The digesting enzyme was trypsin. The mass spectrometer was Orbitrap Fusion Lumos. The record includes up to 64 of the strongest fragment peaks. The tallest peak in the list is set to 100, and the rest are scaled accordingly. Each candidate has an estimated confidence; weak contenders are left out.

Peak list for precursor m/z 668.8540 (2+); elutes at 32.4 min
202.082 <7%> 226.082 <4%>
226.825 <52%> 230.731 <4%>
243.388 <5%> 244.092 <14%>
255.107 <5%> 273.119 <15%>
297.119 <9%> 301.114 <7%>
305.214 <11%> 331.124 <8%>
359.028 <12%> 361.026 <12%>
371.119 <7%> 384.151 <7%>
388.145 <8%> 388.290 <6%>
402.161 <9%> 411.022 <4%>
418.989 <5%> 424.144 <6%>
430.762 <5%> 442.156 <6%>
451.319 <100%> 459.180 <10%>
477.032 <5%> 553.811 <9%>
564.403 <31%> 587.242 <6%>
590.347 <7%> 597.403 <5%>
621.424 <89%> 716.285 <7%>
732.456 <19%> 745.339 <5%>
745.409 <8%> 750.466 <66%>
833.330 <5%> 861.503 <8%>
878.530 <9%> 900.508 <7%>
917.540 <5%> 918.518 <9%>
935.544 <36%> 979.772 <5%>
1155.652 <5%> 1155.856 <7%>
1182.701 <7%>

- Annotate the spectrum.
  451.319: y1
564.403: y2
621.424: y3
750.466: y4
878.530: y5
935.544: y6
273.119: b3
402.161: b4
459.180: b5
587.242: b6
716.285: b7
732.456: y4-H2O
861.503: y5-NH3
430.762: y5-H2O²⁺
917.540: y6-H2O
918.518: y6-NH3
255.107: b3-H2O
384.151: b4-H2O
442.156: b5-NH3
202.082: internal-SN
226.082: internal-NE-H2O
244.092: internal-NE
301.114: internal-NEG
331.124: internal-SNE
388.145: internal-SNEG
305.214: cleaved tag

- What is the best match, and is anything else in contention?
  ASNEGQEGLK[TMTpro]
Confidence: confident, 99%

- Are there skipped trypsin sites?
  Missed cleavages: none.

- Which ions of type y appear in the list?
  y1, y2, y3, y4, y5 and y6.

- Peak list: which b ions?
  b3, b4, b5, b6 and b7.

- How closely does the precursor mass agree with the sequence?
  The computed m/z is 668.8550; the error is therefore -1.5 ppm.